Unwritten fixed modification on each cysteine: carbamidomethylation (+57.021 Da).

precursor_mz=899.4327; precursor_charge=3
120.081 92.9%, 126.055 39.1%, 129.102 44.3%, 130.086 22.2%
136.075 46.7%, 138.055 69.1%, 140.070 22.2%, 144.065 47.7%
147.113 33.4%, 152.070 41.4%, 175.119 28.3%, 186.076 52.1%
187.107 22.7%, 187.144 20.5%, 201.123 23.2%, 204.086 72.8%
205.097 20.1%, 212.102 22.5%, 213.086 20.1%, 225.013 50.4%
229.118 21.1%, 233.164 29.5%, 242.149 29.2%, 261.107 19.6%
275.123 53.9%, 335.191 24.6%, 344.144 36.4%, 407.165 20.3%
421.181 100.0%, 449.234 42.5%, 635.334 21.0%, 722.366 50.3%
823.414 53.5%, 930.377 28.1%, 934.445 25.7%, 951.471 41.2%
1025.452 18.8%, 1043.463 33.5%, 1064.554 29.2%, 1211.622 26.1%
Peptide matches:
  N[Deamidated]TSHTGTETLLDDVFIQTSSVNSTK, 0.80
Marked peaks:
mz,ion
120.081,immonium F
823.414,y(8)
722.366,y(7)
129.102,y(1)-H2O
449.234,y(4)
951.471,y(9)
344.144,internal LDD
1043.463,b(10)
147.113,y(1)
1064.554,y(10)
930.377,b(9)
1211.622,y(11)
934.445,y(9)-NH3
335.191,y(3)
130.086,y(1)-NH3
635.334,y(6)
1025.452,b(10)-H2O

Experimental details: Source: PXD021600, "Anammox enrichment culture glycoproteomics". The study's record names Candidatus Kuenenia stuttgartensis and Candidatus Brocadia sapporoensis. Sample conditions: material: enrichment culture biomass. The peptides come from proteins digested with trypsin. MS/MS on Q Exactive, fragmentation by HCD.